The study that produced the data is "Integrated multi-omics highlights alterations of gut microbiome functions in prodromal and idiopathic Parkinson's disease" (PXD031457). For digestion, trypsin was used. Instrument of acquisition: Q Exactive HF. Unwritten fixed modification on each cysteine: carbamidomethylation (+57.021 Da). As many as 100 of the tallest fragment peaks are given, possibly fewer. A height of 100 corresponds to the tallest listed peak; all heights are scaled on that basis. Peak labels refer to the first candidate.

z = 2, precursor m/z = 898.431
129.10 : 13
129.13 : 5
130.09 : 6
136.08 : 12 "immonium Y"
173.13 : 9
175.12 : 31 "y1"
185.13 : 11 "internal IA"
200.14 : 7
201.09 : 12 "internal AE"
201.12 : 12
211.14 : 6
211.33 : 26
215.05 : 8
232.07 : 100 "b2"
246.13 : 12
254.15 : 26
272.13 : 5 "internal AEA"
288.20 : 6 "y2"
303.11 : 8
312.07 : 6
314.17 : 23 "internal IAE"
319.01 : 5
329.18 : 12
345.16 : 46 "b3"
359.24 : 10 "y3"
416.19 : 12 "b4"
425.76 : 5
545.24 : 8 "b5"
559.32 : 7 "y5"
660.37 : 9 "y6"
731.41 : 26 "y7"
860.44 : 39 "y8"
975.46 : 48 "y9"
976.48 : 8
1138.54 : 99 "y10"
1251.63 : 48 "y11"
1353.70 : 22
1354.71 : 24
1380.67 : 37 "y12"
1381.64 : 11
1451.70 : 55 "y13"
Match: ACIAEIYDEATAEAIR
Chance of being right: 99%
Monoisotopic mass: 1794.8458 Da; Intensity explained: 74%; Order not shown by the fragments: A1-C2, A12-E13